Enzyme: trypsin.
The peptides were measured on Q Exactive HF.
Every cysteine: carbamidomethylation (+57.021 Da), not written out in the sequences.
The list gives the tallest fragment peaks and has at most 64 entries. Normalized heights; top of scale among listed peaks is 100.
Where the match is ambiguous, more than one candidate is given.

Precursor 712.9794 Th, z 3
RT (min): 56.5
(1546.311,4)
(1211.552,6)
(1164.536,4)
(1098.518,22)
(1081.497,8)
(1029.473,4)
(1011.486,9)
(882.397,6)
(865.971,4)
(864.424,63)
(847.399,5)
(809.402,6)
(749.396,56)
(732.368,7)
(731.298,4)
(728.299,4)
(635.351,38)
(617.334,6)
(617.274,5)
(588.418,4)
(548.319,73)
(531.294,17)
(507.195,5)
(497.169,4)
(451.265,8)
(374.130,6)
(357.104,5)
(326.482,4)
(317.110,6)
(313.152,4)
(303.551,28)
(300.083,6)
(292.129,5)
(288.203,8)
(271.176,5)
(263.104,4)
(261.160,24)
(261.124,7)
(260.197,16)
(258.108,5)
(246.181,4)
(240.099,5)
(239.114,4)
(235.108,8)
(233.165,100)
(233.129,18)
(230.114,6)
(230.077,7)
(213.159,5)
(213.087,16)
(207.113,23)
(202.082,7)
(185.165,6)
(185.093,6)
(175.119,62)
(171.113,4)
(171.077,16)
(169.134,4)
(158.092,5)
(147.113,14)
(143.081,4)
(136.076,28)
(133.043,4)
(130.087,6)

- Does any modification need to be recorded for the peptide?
  Yes, record oxidation on M9.

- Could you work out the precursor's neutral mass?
  It comes to 2135.916 Da, via (m/z − 1.00728) × 3.

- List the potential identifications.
  FLGSNDEEM[Oxidation]SFDNSPYIR
Conf.: confident

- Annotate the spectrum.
  175.119  y1
288.203  y2
451.265  y3
548.319  y4
635.351  y5
749.396  y6
864.424  y7
1011.486  y8
1098.518  y9
261.160  b2
158.092  y1-NH3
271.176  y2-NH3
531.294  y4-NH3
617.334  y5-H2O
732.368  y6-NH3
847.399  y7-NH3
1081.497  y9-NH3
233.165  a2
171.113  int LG
185.093  int SP
202.082  int SN
207.113  int SF-CO
230.077  int ND
233.129  int PY-CO
235.108  int SF
261.124  int PY
263.104  int FD
317.110  int SND
374.130  int GSND
497.169  int M[Oxidation]SFD
136.076  imm. Y